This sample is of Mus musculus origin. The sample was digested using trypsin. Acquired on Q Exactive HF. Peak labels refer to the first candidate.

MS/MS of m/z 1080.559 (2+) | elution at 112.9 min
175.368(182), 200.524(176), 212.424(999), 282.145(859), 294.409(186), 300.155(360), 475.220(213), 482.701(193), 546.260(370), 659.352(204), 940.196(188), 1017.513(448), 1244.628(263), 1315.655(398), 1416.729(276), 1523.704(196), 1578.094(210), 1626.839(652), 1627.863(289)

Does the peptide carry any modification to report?
Yes, this peptide carries acetylation on K2.

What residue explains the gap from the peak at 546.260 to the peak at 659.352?
For a gap of 113.092, the match is leucine or isoleucine (L/I), with residue mass 113.084.

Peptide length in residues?
The peptide has 19 residues.

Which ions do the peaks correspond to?
282.145	b(2)-H2O
300.155	b(2)
475.220	y(4)
546.260	y(5)
659.352	y(6)
1017.513	y(9)
1244.628	y(11)
1315.655	y(12)
1416.729	y(13)
1626.839	y(15)

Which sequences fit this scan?
* EK(+42.01)FSPLTANLMNLLAENGR: 0.95

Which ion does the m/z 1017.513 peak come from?
The ion observed at m/z 1017.513 is y(9). It represents the last 9 residues (MNLLAENGR), charge 1+.

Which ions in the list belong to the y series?
y4, y5, y6, y9, y11, y12, y13 and y15.